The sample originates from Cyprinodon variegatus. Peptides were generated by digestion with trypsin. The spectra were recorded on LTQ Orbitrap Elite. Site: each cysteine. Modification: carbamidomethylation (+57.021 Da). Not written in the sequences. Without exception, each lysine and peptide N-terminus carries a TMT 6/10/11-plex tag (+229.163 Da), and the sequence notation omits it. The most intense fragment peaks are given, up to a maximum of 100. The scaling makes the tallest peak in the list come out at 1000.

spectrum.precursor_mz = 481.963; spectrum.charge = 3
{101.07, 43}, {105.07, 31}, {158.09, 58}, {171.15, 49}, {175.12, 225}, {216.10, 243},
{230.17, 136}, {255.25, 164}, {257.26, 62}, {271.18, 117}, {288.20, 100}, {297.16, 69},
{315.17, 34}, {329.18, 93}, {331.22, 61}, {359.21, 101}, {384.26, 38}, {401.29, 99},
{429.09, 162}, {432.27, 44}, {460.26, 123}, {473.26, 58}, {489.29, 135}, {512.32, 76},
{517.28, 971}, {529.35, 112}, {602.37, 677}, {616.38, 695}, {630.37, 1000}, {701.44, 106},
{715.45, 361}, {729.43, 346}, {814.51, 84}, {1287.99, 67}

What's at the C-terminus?
Residue: arginine (R).

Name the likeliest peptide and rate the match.
ETGLVVSQLLR - confident

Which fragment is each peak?
b4+ (630.37) | b3+ (517.28) | y5+ (616.38) | a4+ (602.37) | y6+ (715.45) | b5+ (729.43) | int. SQ (216.10) | y1+ (175.12) | cleaved tag (230.17) | a3+ (489.29) | b2+ (460.26) | y2-NH3+ (271.18) | y4+ (529.35) | a5+ (701.44) | b1+ (359.21) | y2+ (288.20) | y3+ (401.29) | int. SQL (329.18) | y7+ (814.51) | y4-NH3+ (512.32) | int. VSQ-H2O (297.16) | a1+ (331.22) | y1-NH3+ (158.09) | a2+ (432.27) | imm. Q (101.07) | y3-NH3+ (384.26) | int. VSQ (315.17)

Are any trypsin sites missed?
The peptide contains none.

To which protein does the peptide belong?
Fatty acid synthase (A0A3Q2DYF7), residues 534 to 544; the same sequence is also encoded elsewhere (other genes: 1).

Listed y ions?
y1, y2, y3, y4, y5, y6 and y7.

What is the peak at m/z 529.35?
The identity of the m/z 529.35 peak is y4+: the last 4 residues (QLLR), charge 1+.